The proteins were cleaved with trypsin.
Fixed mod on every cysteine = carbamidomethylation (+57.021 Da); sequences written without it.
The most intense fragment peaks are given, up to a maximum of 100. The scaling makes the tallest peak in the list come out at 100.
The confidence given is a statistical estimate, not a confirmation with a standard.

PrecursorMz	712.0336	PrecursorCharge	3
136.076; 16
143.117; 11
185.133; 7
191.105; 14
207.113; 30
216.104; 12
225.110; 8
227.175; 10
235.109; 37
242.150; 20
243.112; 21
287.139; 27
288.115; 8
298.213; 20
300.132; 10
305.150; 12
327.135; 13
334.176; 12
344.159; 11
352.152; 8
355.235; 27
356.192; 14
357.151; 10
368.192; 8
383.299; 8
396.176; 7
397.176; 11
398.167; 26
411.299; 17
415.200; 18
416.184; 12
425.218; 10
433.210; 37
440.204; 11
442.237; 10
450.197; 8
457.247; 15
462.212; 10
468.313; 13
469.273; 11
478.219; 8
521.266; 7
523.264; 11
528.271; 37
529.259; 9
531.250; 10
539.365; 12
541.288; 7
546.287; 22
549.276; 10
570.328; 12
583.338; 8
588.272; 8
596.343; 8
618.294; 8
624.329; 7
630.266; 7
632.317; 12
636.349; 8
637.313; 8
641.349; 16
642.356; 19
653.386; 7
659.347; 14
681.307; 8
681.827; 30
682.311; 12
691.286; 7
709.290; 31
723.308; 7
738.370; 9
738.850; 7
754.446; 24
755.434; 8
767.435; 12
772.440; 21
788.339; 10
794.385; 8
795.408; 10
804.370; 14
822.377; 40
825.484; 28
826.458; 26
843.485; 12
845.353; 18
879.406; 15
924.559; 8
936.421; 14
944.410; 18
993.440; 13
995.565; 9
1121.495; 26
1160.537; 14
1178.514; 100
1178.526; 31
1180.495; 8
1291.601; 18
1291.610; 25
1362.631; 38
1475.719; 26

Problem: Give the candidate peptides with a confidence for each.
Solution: {"YAVGSACIGGGQGIALIIQNTA": "99%"}

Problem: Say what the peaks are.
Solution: immonium Y 136.076 | y2 191.105 | a2 207.113 | int LI 227.175 | b2 235.109 | int IQ 242.150 | int QN 243.112 | y3-H2O 287.139 | y3-NH3 288.115 | int IAL 298.213 | int GGGQ 300.132 | y3 305.150 | b3 334.176 | int QNT 344.159 | int IIQ 355.235 | int IQN 356.192 | int IALI 411.299 | y4-H2O 415.200 | y4-NH3 416.184 | y4 433.210 | int LIIQ 468.313 | int IIQN 469.273 | b5 478.219 | a6 521.266 | y5-H2O 528.271 | y5-NH3 529.259 | b6-H2O 531.250 | y5 546.287 | b6 549.276 | y6-H2O 641.349 | y6-NH3 642.356 | y6 659.347 | a7 681.307 | b7-H2O 691.286 | b7 709.290 | y7-H2O 754.446 | y7-NH3 755.434 | y7 772.440 | a8 794.385 | b8-H2O 804.370 | b8 822.377 | y8-H2O 825.484 | y8-NH3 826.458 | y8 843.485 | b9 879.406 | b10 936.421 | b11 993.440 | y10-H2O 995.565 | b12 1121.495 | b13-H2O 1160.537 | b13 1178.526 | b14 1291.610 | b15 1362.631 | b16 1475.719

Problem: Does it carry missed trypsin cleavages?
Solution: No missed sites.

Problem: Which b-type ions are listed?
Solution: b2, b3, b5, b6, b7, b8, b9, b10, b11, b12, b13, b14, b15 and b16.